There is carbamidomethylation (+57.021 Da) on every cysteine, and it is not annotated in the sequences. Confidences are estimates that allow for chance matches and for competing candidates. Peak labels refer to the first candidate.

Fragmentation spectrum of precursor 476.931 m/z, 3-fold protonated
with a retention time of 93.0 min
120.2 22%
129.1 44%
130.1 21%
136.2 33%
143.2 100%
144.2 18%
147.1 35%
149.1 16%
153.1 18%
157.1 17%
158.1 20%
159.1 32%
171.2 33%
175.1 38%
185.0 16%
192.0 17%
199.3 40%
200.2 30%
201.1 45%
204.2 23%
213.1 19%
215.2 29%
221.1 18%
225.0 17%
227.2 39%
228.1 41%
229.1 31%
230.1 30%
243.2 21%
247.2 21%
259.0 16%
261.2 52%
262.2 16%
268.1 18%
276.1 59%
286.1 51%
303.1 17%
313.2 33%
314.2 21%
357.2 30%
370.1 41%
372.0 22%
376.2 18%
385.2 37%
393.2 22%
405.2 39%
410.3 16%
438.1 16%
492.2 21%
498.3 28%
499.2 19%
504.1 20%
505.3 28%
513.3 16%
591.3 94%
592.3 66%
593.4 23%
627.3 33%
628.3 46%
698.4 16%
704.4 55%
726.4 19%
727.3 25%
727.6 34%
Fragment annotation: 143.2 [a2] | 153.1 [b2-18] | 157.1 [y1-18] | 158.1 [y1-17] | 171.2 [b2 or b4(2+)] | 175.1 [y1] | 228.1 [b3] | 276.1 [y2] | 405.2 [y3] | 513.3 [b11(2+)] | 591.3 [y5] | 628.3 [b13(2+)] | 704.4 [y6]
Proposed sequence: LGGIPMGVISVETR
Match confidence: 99%
Other contenders: none
Mods: none
Theoretical neutral mass: 1427.7806 Da
Backbone bonds with an ion: 6 of 13
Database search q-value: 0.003
Taxon: Prymnesium parvum
Neutral mass: 1427.771 Da
Order not fixed by the main ion series: L1-G3, I4-V8, S10-V11

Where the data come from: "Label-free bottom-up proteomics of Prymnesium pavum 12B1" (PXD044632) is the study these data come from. The analysed material came from Prymnesium parvum. Conditions of this sample: strain: 12B1; material: lyophilized cell pellet; extract: tryptic peptides (urea/SDS lysate). Enzyme: trypsin. Acquisition details: instrument Orbitrap Fusion, fragmentation HCD. Expect fragment mass errors of up to 0.5 m/z.